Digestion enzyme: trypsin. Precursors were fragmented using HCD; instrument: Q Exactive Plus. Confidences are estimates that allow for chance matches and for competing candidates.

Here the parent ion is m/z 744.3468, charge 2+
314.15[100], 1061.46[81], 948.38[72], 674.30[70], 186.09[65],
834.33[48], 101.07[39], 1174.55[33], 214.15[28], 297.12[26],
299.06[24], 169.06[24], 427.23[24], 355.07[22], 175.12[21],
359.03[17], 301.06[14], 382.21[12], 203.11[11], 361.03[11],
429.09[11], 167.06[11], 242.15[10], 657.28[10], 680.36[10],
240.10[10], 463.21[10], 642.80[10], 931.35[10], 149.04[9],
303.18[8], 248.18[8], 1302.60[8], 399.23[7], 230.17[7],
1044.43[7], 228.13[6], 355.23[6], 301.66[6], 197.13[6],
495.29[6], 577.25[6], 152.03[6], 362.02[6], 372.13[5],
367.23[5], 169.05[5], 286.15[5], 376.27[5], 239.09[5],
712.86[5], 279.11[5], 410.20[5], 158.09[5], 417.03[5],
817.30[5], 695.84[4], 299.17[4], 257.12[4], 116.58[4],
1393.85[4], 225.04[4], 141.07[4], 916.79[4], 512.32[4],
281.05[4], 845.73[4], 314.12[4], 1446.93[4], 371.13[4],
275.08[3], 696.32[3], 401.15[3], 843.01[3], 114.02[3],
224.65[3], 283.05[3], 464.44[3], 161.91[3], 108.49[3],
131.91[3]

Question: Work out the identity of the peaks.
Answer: 101.07 = imm Q, 158.09 = a2, 169.06 = b2-NH3, 175.12 = y1, 186.09 = b2, 214.15 = int QI-CO, 228.13 = int LN, 242.15 = int QI, 257.12 = int QQ, 275.08 = int NC(cam), 286.15 = a3, 297.12 = b3-NH3, 303.18 = y2, 314.15 = b3, 355.23 = int QIL, 372.13 = int NC(cam)P, 399.23 = a4, 410.20 = b4-NH3, 427.23 = b4, 463.21 = y3, 577.25 = y4, 657.28 = y5-NH3, 674.30 = y5, 817.30 = y6-NH3, 834.33 = y6, 931.35 = y7-NH3, 948.38 = y7, 1044.43 = y8-NH3, 1061.46 = y8, 1174.55 = y9, 1302.60 = y10

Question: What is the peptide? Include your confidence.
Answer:
* GQQILNC(cam)PNC(cam)QR (99%)